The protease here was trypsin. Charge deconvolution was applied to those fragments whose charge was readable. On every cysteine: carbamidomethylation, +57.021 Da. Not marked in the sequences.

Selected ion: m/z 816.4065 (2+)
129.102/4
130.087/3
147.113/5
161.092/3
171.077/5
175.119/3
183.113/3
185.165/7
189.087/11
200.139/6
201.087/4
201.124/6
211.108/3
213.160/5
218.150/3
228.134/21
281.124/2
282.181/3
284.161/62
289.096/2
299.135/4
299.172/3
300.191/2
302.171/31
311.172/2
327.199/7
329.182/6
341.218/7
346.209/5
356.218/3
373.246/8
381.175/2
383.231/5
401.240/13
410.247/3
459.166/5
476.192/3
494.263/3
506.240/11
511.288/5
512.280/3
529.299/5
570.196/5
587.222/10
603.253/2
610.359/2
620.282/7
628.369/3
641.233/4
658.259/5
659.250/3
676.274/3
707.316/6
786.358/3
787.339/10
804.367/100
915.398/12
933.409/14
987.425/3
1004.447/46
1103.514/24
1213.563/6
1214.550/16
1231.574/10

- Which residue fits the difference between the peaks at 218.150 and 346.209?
  That is a gap of 128.059, so it matches glutamine (Q) (residue mass 128.059).

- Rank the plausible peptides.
  1) TSLVQVAEPSNCQAK, 99%

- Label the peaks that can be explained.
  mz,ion
804.367,y7
284.161,b3-H2O
1004.447,y9
302.171,b3
1103.514,y10
228.134,int VQ
1214.550,y11-NH3
933.409,y8
401.240,b4
915.398,y8-H2O
189.087,b2
506.240,y4
787.339,y7-NH3
1231.574,y11
587.222,int PSNCQ
373.246,a4
620.282,y5
341.218,int LVQ
185.165,int LV-CO
200.139,y2-H2O
707.316,y6
329.182,y3-NH3
201.124,y2-NH3
1213.563,y11-H2O
529.299,b5
147.113,y1
171.077,b2-H2O
658.259,int PSNCQA
383.231,b4-H2O
346.209,y3
459.166,int PSNC
511.288,b5-H2O
213.160,int LV
201.087,int AE
129.102,y1-H2O
299.135,int PSN
282.181,int SLV-H2O
987.425,y9-NH3
786.358,y7-H2O
130.087,y1-NH3
161.092,a2
628.369,b6
299.172,int QVA
218.150,y2
289.096,int CQ
610.359,b6-H2O
300.191,int SLV
603.253,y5-NH3
281.124,int PSN-H2O